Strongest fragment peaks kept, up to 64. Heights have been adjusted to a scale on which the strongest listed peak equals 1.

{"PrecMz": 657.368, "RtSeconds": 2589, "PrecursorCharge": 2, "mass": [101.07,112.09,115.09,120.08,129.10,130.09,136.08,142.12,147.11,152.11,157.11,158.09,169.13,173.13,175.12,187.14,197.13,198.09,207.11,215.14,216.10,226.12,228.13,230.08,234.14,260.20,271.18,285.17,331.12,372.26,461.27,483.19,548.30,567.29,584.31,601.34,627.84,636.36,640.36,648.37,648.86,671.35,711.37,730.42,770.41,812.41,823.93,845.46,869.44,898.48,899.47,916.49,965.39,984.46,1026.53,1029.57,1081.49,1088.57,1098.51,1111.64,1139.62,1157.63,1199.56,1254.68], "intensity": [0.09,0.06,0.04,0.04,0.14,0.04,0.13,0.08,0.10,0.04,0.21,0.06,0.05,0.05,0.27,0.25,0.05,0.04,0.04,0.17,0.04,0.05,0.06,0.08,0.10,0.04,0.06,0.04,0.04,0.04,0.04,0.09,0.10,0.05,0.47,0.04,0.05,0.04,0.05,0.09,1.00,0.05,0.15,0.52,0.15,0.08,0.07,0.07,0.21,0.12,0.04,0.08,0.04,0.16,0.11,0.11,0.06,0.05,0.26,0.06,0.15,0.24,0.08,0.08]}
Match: RQIADSVQQLR (near certain)
PTMs: none; Intensity explained: 53%; Species: Bacteroides intestinalis
Annotated peaks:
p-NH3++ 648.86
y6 730.42
b5 584.31
y1 175.12
y10 1157.63
y1-H2O 157.11
b10 1139.62
b7 770.41
b8 898.48
b9 1026.53
y9 1029.57
p-H2O++ 648.37
immonium Q 101.07
y8 916.49
internal VQ 228.13
immonium R-NH3 112.09
y1-NH3 158.09
y2-NH3 271.18
b6 671.35
b5-NH3 567.29
b2 285.17
Probable second peptide in the scan: LTNDGTYSNLSK [z=2] - y1 147.11, b2 215.14, y2 234.14, y4 461.27, y5 548.30, y6 711.37, y7 812.41, y8 869.44, y9 984.46, y10 1098.51, y11 1199.56

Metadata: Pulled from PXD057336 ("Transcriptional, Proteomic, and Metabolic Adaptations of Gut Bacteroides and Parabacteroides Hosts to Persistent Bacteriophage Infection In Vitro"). The peptides result from digestion with trypsin. Acquired on Orbitrap Exploris 480 with HCD.